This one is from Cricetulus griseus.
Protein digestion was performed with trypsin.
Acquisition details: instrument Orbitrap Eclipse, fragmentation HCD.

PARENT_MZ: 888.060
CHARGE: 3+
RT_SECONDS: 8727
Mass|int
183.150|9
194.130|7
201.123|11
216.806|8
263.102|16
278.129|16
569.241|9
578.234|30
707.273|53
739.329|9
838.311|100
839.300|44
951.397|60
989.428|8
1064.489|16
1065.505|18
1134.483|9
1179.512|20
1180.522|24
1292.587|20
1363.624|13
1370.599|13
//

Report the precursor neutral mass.
That works out to 2661.158 Da: (m/z − 1.00728) × 3.

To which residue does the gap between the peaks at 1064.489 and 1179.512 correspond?
A gap of 115.023 fits aspartate (D), residue mass 115.027.

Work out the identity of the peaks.
278.129 [y(2)]; 578.234 [y(5)]; 707.273 [y(6)]; 838.311 [y(7)]; 951.397 [y(8)]; 1064.489 [y(9)]; 1179.512 [y(10)]; 1292.587 [y(11)]; 1363.624 [y(12)]; 263.102 [b(2)]; 989.428 [b(8)]; 1370.599 [b(11)]; 1134.483 [b(9)-H2O]; 1180.522 [y(10) isotope]

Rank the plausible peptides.
FDTSYFVEYFALDLLMENGECR [secure, 99%]